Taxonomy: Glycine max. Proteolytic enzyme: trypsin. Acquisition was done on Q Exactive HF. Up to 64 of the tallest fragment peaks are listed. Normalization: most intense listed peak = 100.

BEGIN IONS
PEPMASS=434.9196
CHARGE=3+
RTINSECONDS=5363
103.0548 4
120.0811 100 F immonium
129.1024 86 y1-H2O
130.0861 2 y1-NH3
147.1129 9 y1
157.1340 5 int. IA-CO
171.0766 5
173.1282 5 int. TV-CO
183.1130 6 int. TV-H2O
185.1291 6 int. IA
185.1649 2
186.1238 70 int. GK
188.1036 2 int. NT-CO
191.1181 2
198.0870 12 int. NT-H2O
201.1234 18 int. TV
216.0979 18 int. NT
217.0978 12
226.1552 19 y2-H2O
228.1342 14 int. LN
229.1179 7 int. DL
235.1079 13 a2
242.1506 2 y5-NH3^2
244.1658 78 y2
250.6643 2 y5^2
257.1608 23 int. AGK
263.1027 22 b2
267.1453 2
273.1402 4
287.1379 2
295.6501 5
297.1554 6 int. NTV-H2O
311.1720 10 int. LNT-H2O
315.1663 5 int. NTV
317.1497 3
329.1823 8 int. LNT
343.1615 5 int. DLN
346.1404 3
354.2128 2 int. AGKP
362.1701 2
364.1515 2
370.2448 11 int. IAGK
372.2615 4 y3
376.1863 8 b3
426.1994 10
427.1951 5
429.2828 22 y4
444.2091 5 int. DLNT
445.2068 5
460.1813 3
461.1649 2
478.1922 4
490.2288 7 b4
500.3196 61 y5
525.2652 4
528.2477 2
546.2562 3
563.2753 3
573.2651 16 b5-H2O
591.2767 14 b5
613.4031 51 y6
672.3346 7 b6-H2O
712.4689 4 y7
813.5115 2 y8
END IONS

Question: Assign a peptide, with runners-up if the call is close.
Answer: FDLNTVIAGKPK (very strong, 99%)

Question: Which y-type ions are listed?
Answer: y1, y2, y3, y4, y5, y6, y7 and y8.

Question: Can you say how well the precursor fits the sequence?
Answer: The theoretical m/z is 434.9187, which gives an error of +2.0 ppm.

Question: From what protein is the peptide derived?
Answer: 16 kDa subunit of oxygen evolving system of photosystem II (GLYMA_07G112000, I1KJL7), residues 174 to 185 (not unique: other genes encoding it, 1).